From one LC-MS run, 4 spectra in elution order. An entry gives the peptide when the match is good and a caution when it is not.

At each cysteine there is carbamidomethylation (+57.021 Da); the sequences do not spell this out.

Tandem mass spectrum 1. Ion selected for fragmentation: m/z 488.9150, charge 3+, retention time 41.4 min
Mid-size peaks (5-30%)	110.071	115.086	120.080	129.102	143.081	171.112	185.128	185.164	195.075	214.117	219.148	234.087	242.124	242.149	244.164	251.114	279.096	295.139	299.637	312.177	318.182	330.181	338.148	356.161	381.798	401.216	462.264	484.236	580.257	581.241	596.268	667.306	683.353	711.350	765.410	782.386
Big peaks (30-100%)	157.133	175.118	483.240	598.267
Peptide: N(-nh3)PTFVAAALNGNHR
Match probability: 25%
Also possible: NPTFVAAALN(-nh3)GNHR - 10%
Too few site-determining ions to place the modification firmly.
Marked peaks (first sequence):
mz,ion
175.118,y1
312.177,y2
483.240,y4
242.124,y4^2
195.075,b2
580.257,y5-17
279.096,b3-17
596.268,b6-17
667.306,b7-17
214.117,AAA internal
242.149,VAA internal
318.182,FVA internal
110.071,imm(H)
120.080,imm(F)

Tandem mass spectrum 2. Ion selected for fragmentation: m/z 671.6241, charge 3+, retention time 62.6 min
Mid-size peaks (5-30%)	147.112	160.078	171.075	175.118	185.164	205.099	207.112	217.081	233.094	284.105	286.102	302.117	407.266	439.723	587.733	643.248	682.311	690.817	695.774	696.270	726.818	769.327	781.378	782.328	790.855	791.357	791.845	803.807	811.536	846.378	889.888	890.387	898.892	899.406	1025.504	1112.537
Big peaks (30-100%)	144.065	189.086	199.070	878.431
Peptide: DTSEAETGHAFGHLDFLK with a calcium ion in place of two protons (+37.947 Da); the site is not settled
Match probability: 40%
Also possible: nothing close
Marked peaks:
mz,ion
147.112,y1
407.266,y3
690.817,y12^2
790.855,y14^2
898.892,y16^2
217.081,b2
803.807,b15^2
682.311,y12-17^2
846.378,y15-18^2
889.888,y16-18^2
890.387,y16-17^2
199.070,b2-18
286.102,b3-18
189.086,a2
791.357,y14^2 isotope

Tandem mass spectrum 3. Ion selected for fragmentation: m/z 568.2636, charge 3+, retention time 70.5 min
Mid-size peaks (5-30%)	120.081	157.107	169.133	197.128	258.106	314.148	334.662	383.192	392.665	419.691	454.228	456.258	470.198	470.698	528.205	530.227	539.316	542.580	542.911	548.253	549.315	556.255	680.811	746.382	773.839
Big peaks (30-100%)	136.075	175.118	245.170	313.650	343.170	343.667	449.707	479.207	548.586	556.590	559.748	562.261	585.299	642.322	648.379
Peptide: RADIEGYPDVGGLFR with a calcium ion in place of two protons (+37.947 Da); the site is not settled
Match probability: 90%
Also possible: nothing close
Marked peaks:
mz,ion
175.118,y1
549.315,y5
648.379,y6
449.707,y8^2
559.748,y10^2
680.811,y12^2
773.839,y14^2
343.170,b3
456.258,b4
585.299,b5
642.322,b6
528.205,b9^2
157.107,y1-18
392.665,y7-17^2
562.261,precursor-18^3
120.081,imm(F)
136.075,imm(Y)

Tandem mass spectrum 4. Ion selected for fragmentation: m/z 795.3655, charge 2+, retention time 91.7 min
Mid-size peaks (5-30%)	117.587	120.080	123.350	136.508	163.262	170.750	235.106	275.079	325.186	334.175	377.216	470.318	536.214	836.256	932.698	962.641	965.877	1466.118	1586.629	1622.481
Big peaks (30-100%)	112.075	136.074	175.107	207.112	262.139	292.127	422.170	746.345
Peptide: AYGLYFEPLNCSK(fo)
Match probability: 90%
Also possible: nothing close
Modifications: formylation on K13
Molecular formula: C73H104N16O22S
Monoisotopic mass: 1588.7232 Da
Order taken from the database: A1-Y2, L4-E7, P8-L9
Marked peaks:
mz,ion
175.107,y1
262.139,y2
422.170,y3
536.214,y4
746.345,y6
235.106,b2
292.127,b3
207.112,a2
275.079,NC internal
325.186,PLN internal
334.175,YGL internal
120.080,imm(F)
136.074,imm(Y)

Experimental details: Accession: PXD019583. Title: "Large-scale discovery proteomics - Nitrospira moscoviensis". The sample analysed here came from Nitrospira moscoviensis. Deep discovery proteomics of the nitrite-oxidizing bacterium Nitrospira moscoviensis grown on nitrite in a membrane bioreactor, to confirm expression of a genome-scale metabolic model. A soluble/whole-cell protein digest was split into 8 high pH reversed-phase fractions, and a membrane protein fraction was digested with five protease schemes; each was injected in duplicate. Sample conditions: run type: fraction series; strain: M-1; genome: NZ_CP011801.1; material: cells; medium: NOB mineral salts medium with nitrite; setting: membrane bioreactor, steady state; extract: soluble protein fraction, high pH reversed-phase fractionated; fraction: high pH fraction 5. Enzyme used for proteolysis: trypsin. Acquisition was done on Q Exactive.